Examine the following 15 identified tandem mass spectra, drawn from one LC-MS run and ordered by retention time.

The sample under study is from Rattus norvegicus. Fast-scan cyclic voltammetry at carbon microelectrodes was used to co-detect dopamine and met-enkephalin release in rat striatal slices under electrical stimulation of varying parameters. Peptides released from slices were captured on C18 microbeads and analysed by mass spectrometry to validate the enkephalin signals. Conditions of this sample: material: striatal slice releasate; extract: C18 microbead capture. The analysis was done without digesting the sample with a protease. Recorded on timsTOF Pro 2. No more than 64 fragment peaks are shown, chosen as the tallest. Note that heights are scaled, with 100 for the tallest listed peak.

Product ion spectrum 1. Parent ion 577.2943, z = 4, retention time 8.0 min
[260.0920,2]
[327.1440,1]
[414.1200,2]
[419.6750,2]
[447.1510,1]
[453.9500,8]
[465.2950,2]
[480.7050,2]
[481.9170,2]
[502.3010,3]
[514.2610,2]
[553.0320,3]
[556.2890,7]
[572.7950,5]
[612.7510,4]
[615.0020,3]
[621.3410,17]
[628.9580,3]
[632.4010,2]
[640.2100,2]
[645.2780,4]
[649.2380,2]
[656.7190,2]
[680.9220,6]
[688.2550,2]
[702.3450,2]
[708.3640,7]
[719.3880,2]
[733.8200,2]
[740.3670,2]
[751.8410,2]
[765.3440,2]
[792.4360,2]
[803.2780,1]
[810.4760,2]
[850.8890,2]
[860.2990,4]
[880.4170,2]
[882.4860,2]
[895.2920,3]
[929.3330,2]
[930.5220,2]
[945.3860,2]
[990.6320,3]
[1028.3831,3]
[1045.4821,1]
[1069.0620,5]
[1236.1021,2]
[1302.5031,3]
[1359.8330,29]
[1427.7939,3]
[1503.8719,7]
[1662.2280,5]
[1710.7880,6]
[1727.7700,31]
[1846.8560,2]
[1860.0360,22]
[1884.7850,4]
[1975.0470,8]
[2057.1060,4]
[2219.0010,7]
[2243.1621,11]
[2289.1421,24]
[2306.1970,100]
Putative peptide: SPM[Oxidation]DPGSDGSPGKSPSKKKKKF
Confidence: 0.90
Modifications: oxidation on M3 | Protein's organism: Rattus norvegicus | Neutral mass: 2305.148 Da | Residues whose order the peaks leave open: P2-M3, P5-S7, P11-S14, P15-K19, K20-F22
Peaks accounted for: b4 = 447.1510 | y12(3+) = 453.9500 | precursor-H2O(4+) = 572.7950 | b19(3+) = 628.9580 | b7 = 688.2550 | y21(3+) = 740.3670 | b8 = 803.2780 | b9 = 860.2990 | b10-H2O = 929.3330 | y18(2+) = 930.5220 | y8 = 990.6320 | y12 = 1359.8330 | y14 = 1503.8719 | y18 = 1860.0360 | y19 = 1975.0470

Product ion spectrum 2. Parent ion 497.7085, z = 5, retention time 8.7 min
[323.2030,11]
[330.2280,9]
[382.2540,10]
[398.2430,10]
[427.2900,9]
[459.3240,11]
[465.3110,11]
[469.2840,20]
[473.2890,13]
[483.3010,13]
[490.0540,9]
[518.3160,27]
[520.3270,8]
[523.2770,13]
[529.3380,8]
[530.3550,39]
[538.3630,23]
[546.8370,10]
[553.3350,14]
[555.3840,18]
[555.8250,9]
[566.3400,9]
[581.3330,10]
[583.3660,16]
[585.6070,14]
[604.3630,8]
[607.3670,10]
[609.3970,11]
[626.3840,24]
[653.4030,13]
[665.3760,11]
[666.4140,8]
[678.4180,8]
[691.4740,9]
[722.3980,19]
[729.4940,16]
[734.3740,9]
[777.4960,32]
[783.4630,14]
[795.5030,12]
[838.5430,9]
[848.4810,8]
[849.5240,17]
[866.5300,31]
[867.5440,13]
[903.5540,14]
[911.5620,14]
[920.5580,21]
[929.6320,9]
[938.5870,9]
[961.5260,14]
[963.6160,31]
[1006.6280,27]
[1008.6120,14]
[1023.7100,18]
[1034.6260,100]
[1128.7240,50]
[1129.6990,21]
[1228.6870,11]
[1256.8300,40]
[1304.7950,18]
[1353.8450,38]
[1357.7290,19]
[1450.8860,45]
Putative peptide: [Acetyl]-APKAKKEAPAPPKAEAKAKALKAK
Confidence: 0.90
Modifications: acetylation on the N-terminus | Neutral mass: 2483.506 Da | Residues whose order the peaks leave open: A1-K6, P9-A10, E15-K17, A18-K19, L21-K24
Peaks accounted for: int. PPK = 323.2030 | b7(2+) = 398.2430 | y4 = 459.3240 | b9-H2O(2+) = 473.2890 | b5-H2O = 520.3270 | y10(2+) = 529.3380 | y5 = 530.3550 | b11(2+) = 566.3400 | b6 = 666.4140 | y7 = 729.4940 | b7 = 795.5030 | b8-H2O = 848.4810 | b8 = 866.5300 | b8 iso1 = 867.5440 | b10 = 1034.6260 | y11 = 1128.7240 | b12 = 1228.6870 | y12 = 1256.8300 | y13 = 1353.8450 | y14 = 1450.8860

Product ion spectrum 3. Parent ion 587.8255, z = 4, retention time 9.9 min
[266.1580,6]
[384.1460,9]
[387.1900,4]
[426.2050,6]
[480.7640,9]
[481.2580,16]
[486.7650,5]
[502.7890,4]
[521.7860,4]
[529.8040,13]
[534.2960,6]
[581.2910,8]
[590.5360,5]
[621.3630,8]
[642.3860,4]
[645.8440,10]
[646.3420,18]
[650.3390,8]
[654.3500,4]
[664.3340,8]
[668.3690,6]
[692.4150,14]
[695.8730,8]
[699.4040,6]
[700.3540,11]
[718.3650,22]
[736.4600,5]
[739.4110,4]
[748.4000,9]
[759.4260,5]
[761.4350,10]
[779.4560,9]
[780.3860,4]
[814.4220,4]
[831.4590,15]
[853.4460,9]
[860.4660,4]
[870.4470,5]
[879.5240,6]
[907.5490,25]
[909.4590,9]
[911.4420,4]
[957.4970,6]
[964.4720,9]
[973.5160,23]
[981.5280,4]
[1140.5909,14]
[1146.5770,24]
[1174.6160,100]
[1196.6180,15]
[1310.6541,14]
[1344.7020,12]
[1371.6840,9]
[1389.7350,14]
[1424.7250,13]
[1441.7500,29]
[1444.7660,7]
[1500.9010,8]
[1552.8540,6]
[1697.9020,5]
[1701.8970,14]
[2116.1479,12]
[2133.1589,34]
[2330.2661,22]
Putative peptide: SKANIKHKPGGGDVKIESQKLN
Confidence: 0.90
Modifications: none | Protein's organism: Rattus norvegicus | Neutral mass: 2347.273 Da | Residues whose order the peaks leave open: S1-K2, A3-K6, G10-D13, E17-L21
Peaks accounted for: int. PGGGD = 384.1460 | y14(3+) = 481.2580 | b9(2+) = 502.7890 | y9(2+) = 529.8040 | b6 = 642.3860 | b13(2+) = 645.8440 | y13-NH3(2+) = 664.3340 | y6-H2O = 700.3540 | y6 = 718.3650 | b21(3+) = 739.4110 | b15(2+) = 759.4260 | b7-H2O = 761.4350 | b7 = 779.4560 | y7-NH3 = 814.4220 | y7 = 831.4590 | b8 = 907.5490 | y13 = 1344.7020 | b14 = 1389.7350 | y14-NH3 = 1424.7250 | y14 = 1441.7500 | y15-NH3 = 1552.8540 | y20-NH3 = 2116.1479 | y20 = 2133.1589

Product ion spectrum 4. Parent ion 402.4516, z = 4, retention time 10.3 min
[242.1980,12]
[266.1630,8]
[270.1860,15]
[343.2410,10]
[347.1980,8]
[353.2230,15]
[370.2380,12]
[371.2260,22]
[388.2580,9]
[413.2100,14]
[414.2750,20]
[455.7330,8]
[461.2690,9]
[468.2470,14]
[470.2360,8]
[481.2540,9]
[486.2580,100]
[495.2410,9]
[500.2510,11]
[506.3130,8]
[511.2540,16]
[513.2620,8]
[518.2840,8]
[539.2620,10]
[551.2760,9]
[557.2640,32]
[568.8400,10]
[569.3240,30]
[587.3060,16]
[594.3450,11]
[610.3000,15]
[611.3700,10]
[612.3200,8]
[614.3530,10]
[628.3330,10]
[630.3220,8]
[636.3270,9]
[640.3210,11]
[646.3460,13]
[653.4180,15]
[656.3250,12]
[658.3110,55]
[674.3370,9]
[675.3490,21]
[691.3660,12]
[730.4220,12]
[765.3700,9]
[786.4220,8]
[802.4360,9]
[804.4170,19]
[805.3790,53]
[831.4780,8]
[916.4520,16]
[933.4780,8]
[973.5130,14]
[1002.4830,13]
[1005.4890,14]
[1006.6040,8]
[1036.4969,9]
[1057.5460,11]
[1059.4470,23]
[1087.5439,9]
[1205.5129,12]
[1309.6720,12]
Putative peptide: RLTDTSKFTGSHKE
Confidence: 0.99
Modifications: none | Protein's organism: Rattus norvegicus | Neutral mass: 1605.777 Da | Residues whose order the peaks leave open: R1-L2, H12-E14
Peaks accounted for: a2 = 242.1980 | int. HK = 266.1630 | b2 = 270.1860 | a3 = 343.2410 | b3-H2O = 353.2230 | b3 = 371.2260 | y3 = 413.2100 | b4-H2O = 468.2470 | b4 = 486.2580 | y4 = 500.2510 | y5-H2O = 539.2620 | y5 = 557.2640 | b5 = 587.3060 | y11-NH3(2+) = 610.3000 | y6-H2O = 640.3210 | a6 = 646.3460 | b6-H2O = 656.3250 | y6 = 658.3110 | b6 = 674.3370 | b7 = 802.4360 | y7 = 805.3790 | y8-NH3 = 916.4520 | y8 = 933.4780 | y9-H2O = 1002.4830

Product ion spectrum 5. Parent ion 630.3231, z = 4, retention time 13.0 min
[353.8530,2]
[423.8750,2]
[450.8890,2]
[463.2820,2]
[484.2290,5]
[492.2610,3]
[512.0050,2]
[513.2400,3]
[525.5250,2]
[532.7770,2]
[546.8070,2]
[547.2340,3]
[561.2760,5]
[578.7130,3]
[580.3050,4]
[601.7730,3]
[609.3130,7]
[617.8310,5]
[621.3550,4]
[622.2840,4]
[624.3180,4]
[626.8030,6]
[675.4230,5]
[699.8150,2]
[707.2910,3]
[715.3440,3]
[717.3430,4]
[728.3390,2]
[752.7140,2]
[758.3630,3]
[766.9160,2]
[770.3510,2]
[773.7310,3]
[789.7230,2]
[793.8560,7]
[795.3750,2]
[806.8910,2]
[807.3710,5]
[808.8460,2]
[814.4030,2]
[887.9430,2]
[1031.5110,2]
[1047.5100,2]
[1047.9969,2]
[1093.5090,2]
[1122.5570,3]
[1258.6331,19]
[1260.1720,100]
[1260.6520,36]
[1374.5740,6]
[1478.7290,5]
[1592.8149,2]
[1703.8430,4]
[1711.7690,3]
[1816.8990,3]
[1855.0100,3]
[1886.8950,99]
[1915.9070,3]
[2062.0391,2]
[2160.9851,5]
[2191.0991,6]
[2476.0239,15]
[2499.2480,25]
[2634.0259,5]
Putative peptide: VTQKVEEHEETFEEKLVSTKK
Confidence: 0.90
Modifications: none | Protein's organism: Rattus norvegicus | Neutral mass: 2517.263 Da | Residues whose order the peaks leave open: V1-K4, V5-E7, H8-E13, E14-K15, L16-V17, S18-T19
Peaks accounted for: y4 = 463.2820 | y6 = 675.4230 | b13(2+) = 793.8560 | b7 = 814.4030 | y17(2+) = 1031.5110 | b19(2+) = 1122.5570 | y15-NH3 = 1816.8990 | y17 = 2062.0391

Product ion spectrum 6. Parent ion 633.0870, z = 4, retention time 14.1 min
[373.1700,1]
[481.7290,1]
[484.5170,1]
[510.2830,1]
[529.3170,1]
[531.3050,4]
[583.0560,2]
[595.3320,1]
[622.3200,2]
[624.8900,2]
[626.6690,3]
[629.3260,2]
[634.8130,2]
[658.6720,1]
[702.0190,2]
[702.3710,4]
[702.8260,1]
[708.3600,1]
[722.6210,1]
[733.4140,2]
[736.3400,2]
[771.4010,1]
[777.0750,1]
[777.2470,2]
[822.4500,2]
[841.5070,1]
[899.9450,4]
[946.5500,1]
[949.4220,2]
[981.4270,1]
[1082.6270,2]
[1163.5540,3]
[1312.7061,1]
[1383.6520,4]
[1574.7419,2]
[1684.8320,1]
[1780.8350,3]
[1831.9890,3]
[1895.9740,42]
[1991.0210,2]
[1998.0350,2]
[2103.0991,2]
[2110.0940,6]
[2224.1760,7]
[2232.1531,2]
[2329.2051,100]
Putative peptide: SLPQLNEKEATEKDSSKLPKSLS
Confidence: 0.90
Modifications: none | Protein's organism: Rattus norvegicus | Neutral mass: 2528.319 Da | Residues whose order the peaks leave open: S1-L2, N6-E12, K13-D14, S15-K17, P19-K20, S21-S23
Peaks accounted for: int. EKD = 373.1700 | y5 = 531.3050 | y21(4+) = 583.0560 | y11(2+) = 595.3320 | b17(3+) = 629.3260 | y19(3+) = 702.0190 | y21(3+) = 777.0750 | y8-H2O = 841.5070 | y9 = 946.5500 | y18 = 1991.0210 | b20 = 2224.1760 | y20 = 2232.1531 | y21 = 2329.2051

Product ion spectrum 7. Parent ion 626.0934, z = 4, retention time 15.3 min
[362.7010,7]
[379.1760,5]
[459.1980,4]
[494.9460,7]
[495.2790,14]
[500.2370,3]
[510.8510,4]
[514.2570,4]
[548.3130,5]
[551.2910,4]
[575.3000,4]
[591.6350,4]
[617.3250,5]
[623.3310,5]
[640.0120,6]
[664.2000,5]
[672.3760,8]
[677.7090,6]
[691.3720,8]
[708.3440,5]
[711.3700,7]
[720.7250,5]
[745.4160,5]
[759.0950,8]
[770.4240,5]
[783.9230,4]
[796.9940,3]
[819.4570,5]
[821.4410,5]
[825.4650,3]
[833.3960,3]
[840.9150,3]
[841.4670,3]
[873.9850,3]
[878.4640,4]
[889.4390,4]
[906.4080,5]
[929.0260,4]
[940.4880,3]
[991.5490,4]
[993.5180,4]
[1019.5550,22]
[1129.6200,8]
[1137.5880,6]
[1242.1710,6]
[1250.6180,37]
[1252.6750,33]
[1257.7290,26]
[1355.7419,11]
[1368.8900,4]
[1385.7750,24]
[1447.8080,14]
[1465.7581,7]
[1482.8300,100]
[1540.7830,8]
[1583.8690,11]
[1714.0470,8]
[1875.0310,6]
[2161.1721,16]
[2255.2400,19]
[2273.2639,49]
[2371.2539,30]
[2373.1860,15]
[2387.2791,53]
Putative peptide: LDLERPPPTPQSEEIRAVGRLK
Confidence: 0.90
Modifications: none | Neutral mass: 2500.344 Da | Residues whose order the peaks leave open: L1-D2, S12-K22
Peaks accounted for: b6(2+) = 362.7010 | int. SEEI = 459.1980 | y13(3+) = 494.9460 | int. DLER = 514.2570 | y18(3+) = 677.7090 | y19(3+) = 720.7250 | y14-NH3(2+) = 783.9230 | b7 = 821.4410 | y17-H2O(2+) = 929.0260 | a9 = 991.5490 | b9 = 1019.5550 | y11 = 1257.7290 | y12 = 1385.7750 | y13 = 1482.8300 | y14 = 1583.8690 | y17 = 1875.0310 | y20-H2O = 2255.2400 | y20 = 2273.2639 | y21-NH3 = 2371.2539

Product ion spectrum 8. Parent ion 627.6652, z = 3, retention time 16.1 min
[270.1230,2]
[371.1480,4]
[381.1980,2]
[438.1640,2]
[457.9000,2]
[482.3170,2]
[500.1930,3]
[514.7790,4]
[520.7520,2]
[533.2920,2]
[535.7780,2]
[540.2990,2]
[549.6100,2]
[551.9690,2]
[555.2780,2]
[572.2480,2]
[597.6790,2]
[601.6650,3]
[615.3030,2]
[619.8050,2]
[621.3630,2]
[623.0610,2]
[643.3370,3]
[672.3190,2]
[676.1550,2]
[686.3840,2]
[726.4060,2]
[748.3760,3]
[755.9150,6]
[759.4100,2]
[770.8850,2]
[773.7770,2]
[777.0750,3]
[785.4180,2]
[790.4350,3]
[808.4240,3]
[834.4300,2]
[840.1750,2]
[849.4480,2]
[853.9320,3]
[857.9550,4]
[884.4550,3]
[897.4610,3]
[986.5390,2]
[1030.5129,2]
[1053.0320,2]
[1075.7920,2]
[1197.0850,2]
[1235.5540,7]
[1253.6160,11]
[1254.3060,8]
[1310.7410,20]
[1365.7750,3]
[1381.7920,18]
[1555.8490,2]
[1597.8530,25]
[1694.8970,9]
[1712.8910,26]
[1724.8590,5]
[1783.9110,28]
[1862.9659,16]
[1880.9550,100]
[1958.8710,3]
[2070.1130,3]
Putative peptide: PADSEAGLLEAARATPRR
Confidence: 0.90
Modifications: none | Protein's organism: Rattus norvegicus | Neutral mass: 1879.974 Da | Residues whose order the peaks leave open: G7-R17
Peaks accounted for: b4 = 371.1480 | b5 = 500.1930 | y15(3+) = 533.2920 | y14(2+) = 755.9150 | y15-H2O(2+) = 790.4350 | b17(2+) = 853.9320 | y12 = 1310.7410 | y13 = 1381.7920 | y15 = 1597.8530 | y16-H2O = 1694.8970 | y16 = 1712.8910 | y17 = 1783.9110 | precursor = 1880.9550

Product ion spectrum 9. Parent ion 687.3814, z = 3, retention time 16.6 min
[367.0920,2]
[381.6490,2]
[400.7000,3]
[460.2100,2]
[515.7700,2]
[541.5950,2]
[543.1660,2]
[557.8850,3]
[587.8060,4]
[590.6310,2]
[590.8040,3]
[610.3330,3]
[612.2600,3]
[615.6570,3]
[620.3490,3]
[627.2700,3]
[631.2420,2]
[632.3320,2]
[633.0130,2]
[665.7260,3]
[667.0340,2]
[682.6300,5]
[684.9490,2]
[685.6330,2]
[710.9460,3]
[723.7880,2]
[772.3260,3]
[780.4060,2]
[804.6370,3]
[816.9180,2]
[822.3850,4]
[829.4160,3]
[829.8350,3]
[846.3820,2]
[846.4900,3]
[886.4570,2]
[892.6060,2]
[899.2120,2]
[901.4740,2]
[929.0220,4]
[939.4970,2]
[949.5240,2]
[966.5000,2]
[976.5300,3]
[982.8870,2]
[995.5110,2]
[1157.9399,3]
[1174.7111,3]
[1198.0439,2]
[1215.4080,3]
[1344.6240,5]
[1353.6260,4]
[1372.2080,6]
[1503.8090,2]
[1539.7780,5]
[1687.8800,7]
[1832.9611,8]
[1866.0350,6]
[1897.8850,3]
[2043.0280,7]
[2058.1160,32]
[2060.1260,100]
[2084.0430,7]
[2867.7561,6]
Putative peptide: KVSIEETVAKEEESLKLK
Confidence: 0.90
Modifications: none | Protein's organism: Rattus norvegicus | Neutral mass: 2059.122 Da | Residues whose order the peaks leave open: S3-I4, E6-V8, A9-E11, E12-S14, L15-K18
Peaks accounted for: b14(2+) = 780.4060 | y14(2+) = 816.9180 | y7 = 846.4900 | b8 = 886.4570 | b9-H2O = 939.4970 | y17(2+) = 966.5000 | y10 = 1174.7111 | y13 = 1503.8090 | y16 = 1832.9611 | precursor = 2060.1260

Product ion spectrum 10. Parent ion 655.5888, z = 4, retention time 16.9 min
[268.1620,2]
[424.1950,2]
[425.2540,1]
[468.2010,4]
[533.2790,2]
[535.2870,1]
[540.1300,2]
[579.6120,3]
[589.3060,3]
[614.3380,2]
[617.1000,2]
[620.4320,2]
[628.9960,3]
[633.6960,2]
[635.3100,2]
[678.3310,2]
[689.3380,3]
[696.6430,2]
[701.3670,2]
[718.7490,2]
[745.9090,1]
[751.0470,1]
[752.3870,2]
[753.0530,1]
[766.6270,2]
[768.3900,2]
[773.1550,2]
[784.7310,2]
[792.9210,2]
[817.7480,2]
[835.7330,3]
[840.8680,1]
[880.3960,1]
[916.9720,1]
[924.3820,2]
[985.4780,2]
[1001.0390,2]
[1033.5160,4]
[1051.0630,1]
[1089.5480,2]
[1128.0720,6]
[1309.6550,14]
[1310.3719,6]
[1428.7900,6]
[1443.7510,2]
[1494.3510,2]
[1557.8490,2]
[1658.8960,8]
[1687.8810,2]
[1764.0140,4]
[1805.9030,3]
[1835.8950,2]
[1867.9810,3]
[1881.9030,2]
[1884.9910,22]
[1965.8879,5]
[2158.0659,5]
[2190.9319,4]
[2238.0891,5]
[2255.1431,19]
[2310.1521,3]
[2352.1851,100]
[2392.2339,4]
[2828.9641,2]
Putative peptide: PAVPPGTDPETEKLIREKDEELR
Confidence: 0.90
Modifications: none | Neutral mass: 2618.326 Da | Residues whose order the peaks leave open: P1-A2, T7-D8, P9-E10, K13-R23
Peaks accounted for: b3 = 268.1620 | int. PPGTD = 468.2010 | y15(3+) = 628.9960 | y19(3+) = 752.3870 | y20(3+) = 784.7310 | y21(3+) = 817.7480 | y17(2+) = 1051.0630 | y19(2+) = 1128.0720 | y11 = 1428.7900 | y12 = 1557.8490 | y13 = 1658.8960 | y15-NH3 = 1867.9810 | y15 = 1884.9910 | y18 = 2158.0659 | y19-NH3 = 2238.0891 | y19 = 2255.1431 | y20 = 2352.1851

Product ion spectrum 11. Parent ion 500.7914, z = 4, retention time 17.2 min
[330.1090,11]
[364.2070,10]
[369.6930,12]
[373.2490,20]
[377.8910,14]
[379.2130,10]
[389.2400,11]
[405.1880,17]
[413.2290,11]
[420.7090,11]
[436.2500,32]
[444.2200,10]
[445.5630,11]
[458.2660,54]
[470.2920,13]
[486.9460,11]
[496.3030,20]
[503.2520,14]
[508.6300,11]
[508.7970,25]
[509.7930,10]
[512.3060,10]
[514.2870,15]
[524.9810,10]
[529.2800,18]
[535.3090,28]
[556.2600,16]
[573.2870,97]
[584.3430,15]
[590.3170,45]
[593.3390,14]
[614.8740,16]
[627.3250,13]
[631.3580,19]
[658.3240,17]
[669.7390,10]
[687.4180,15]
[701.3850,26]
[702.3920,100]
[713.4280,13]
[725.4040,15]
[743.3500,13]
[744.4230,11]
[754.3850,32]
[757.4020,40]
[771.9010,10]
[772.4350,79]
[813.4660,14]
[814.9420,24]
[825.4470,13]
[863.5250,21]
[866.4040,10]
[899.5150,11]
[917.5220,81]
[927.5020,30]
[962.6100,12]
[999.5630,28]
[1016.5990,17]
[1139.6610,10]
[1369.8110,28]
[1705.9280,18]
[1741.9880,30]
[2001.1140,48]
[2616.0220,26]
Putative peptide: TRSIDKAVLVSKAEELLK
Confidence: 0.99
Modifications: none | Protein's organism: Rattus norvegicus | Neutral mass: 1999.136 Da | Residues whose order the peaks leave open: T1-I4, S11-K12, E14-K18
Peaks accounted for: b8(2+) = 436.2500 | b4 = 458.2660 | precursor-H2O(4+) = 496.3030 | y9(2+) = 508.7970 | b5-NH3 = 556.2600 | b5 = 573.2870 | y11(2+) = 614.8740 | y5 = 631.3580 | b6 = 701.3850 | y6 = 702.3920 | a7 = 744.4230 | b7 = 772.4350 | y7-NH3 = 813.4660 | y8-H2O = 899.5150 | y8 = 917.5220 | y9-NH3 = 999.5630 | y9 = 1016.5990 | b13 = 1369.8110

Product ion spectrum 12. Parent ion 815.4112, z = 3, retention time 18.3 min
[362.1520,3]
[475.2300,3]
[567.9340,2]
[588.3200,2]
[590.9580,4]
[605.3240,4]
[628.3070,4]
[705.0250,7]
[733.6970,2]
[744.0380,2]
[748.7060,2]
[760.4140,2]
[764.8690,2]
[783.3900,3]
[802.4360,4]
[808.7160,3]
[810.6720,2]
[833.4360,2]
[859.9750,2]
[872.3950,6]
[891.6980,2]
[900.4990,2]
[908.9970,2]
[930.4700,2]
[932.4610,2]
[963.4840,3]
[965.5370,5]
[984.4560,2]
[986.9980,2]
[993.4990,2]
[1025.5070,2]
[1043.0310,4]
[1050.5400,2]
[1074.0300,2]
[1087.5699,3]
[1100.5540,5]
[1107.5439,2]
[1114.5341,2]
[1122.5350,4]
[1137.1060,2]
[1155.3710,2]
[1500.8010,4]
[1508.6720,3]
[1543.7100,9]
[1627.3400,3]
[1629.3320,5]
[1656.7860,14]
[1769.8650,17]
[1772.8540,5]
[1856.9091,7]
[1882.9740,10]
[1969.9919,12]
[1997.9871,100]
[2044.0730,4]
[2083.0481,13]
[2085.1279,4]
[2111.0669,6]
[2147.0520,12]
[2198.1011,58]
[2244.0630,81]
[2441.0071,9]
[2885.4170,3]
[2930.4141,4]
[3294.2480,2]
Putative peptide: VTPPPIPKSNHGSNDSDILLDLD
Confidence: 0.90
Modifications: none | Protein's organism: Rattus norvegicus | Neutral mass: 2443.212 Da | Residues whose order the peaks leave open: V1-T2, P5-D17, L22-D23
Peaks accounted for: y3 = 362.1520 | y4 = 475.2300 | y5 = 588.3200 | y21(3+) = 748.7060 | b17(2+) = 872.3950 | b9-NH3 = 900.4990 | y19(2+) = 1025.5070 | y20(2+) = 1074.0300 | y10-H2O = 1114.5341 | y21(2+) = 1122.5350 | b18 = 1856.9091 | b19 = 1969.9919 | b20 = 2083.0481 | y20 = 2147.0520 | b21 = 2198.1011 | y21 = 2244.0630

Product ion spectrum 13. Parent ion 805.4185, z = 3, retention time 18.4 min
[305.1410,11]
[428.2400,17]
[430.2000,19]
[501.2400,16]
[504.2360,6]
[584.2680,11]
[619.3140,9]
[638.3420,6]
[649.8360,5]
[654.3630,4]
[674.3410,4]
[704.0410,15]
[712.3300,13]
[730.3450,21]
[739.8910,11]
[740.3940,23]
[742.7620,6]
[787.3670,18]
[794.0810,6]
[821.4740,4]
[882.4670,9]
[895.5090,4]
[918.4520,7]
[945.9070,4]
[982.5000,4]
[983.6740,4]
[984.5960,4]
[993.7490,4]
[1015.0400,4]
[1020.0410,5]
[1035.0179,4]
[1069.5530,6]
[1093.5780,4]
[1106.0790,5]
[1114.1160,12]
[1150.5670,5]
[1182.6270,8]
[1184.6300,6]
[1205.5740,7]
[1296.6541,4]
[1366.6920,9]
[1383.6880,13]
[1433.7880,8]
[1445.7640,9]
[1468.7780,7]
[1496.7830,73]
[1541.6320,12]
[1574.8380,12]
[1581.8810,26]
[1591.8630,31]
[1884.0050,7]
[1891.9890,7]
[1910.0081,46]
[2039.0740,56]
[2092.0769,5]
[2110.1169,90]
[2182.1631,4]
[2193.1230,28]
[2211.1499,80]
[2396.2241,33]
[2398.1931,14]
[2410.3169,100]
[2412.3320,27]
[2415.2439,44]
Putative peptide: EGKLPEKLGGSAESLIPGFQATQG
Confidence: 0.90
Modifications: none | Neutral mass: 2413.234 Da | Residues whose order the peaks leave open: E1-L4, P5-E6, K7-L8, G9-E13, I16-G18, Q23-G24
Peaks accounted for: y3 = 305.1410 | b4 = 428.2400 | int. PGFQ = 430.2000 | int. PGFQA = 501.2400 | y5 = 504.2360 | b6 = 654.3630 | b15-H2O(2+) = 739.8910 | b15-NH3(2+) = 740.3940 | y8-H2O = 787.3670 | b18(2+) = 882.4670 | b8 = 895.5090 | y9 = 918.4520 | b20(2+) = 1020.0410 | b22(2+) = 1106.0790 | b12-NH3 = 1150.5670 | b13 = 1296.6541 | b14-NH3 = 1366.6920 | b14 = 1383.6880 | a15 = 1468.7780 | b15 = 1496.7830 | b16-H2O = 1591.8630 | b20 = 2039.0740 | b21-H2O = 2092.0769 | b21 = 2110.1169 | b22-H2O = 2193.1230 | b22 = 2211.1499

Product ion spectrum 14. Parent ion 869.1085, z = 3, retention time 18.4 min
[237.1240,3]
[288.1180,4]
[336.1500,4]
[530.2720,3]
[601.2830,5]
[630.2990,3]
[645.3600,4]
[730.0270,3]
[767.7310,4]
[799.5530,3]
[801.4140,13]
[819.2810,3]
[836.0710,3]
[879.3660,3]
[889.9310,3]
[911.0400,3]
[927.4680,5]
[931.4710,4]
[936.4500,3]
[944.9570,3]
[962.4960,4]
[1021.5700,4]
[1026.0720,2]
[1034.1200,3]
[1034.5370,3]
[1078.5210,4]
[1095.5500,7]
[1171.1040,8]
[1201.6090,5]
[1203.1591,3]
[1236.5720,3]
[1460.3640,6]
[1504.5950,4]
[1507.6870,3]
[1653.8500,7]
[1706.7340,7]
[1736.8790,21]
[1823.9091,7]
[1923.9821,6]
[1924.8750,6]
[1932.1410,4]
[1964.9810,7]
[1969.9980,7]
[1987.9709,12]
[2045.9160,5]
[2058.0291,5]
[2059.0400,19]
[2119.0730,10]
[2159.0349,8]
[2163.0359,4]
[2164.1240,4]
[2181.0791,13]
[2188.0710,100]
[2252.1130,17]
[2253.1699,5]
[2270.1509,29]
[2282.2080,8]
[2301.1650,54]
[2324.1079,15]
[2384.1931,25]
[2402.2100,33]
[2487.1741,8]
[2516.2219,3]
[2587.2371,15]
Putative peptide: TYAPVISAEKAYHEQLSVAEITNA
Confidence: 0.90
Modifications: none | Neutral mass: 2604.304 Da | Residues whose order the peaks leave open: T1-Y2, P4-I6, S7-S17
Peaks accounted for: a2 = 237.1240 | y3-NH3 = 288.1180 | b3 = 336.1500 | y6-NH3 = 601.2830 | b6 = 645.3600 | b17-NH3(2+) = 936.4500 | b17(2+) = 944.9570 | y20-NH3(2+) = 1078.5210 | y22(2+) = 1171.1040 | b22(2+) = 1201.6090 | b18-H2O = 1969.9980 | b18 = 1987.9709 | b19 = 2059.0400 | b20 = 2188.0710 | y21-H2O = 2252.1130 | y21-NH3 = 2253.1699 | y21 = 2270.1509 | b21 = 2301.1650 | y22-NH3 = 2324.1079 | b22-H2O = 2384.1931 | b22 = 2402.2100 | y23-NH3 = 2487.1741 | b23 = 2516.2219

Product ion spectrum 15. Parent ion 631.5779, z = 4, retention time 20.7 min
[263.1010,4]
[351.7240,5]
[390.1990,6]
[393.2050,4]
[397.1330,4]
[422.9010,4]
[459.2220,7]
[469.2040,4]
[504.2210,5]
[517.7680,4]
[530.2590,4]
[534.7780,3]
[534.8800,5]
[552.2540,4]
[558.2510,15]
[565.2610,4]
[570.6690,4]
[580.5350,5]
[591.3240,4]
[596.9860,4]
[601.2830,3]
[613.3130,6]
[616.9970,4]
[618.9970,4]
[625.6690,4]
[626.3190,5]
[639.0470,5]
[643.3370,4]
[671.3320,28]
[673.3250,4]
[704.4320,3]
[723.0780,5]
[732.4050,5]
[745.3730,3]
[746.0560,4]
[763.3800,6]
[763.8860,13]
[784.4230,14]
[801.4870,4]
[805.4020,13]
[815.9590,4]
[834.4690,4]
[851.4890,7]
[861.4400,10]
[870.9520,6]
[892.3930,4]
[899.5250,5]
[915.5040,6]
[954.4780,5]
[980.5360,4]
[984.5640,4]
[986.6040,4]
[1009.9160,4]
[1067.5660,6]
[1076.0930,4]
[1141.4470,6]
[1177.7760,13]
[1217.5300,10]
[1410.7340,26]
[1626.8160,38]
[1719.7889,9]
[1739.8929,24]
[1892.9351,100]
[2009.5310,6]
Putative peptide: M[Oxidation]EPIAIIITDTEISEFDVKKSK
Confidence: 0.90
Modifications: oxidation on M1 | Protein's organism: Rattus norvegicus | Neutral mass: 2522.282 Da | Residues whose order the peaks leave open: M1-A5, T11-I13, D17-K22
Peaks accounted for: b4-H2O = 469.2040 | a5 = 530.2590 | b5 = 558.2510 | a6 = 643.3370 | b6 = 671.3320 | y6 = 704.4320 | y13(2+) = 763.3800 | b7 = 784.4230 | y14-NH3(2+) = 805.4020 | y7-NH3 = 834.4690 | y7 = 851.4890 | y15-H2O(2+) = 861.4400 | y8 = 980.5360 | y9 = 1067.5660 | y12 = 1410.7340 | y14 = 1626.8160 | y15 = 1739.8929